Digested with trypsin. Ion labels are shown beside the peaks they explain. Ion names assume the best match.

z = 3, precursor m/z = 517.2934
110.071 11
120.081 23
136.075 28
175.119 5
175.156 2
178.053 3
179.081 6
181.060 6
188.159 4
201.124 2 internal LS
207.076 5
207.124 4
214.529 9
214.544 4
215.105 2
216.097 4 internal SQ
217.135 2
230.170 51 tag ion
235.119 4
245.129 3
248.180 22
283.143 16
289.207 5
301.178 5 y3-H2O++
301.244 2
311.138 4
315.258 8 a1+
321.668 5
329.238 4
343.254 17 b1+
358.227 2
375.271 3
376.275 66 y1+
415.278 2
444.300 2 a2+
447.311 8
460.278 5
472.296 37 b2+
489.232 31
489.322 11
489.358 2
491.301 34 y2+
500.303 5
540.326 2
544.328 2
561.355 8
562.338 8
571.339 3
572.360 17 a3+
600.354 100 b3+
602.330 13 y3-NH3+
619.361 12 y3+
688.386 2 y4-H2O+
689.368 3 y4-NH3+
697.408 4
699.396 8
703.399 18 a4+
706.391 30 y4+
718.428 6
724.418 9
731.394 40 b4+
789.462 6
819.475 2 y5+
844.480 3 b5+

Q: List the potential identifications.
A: (tmt)-IEQMLSQDK(tmt)
ID confidence: 99%

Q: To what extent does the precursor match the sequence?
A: The m/z calculates to 517.2935, so the error is -0.2 ppm.

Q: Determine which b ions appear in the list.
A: b1, b2, b3, b4 and b5.

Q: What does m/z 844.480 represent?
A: The ion observed at m/z 844.480 is b5+. It represents the first 5 residues (IEQML), charge 1+.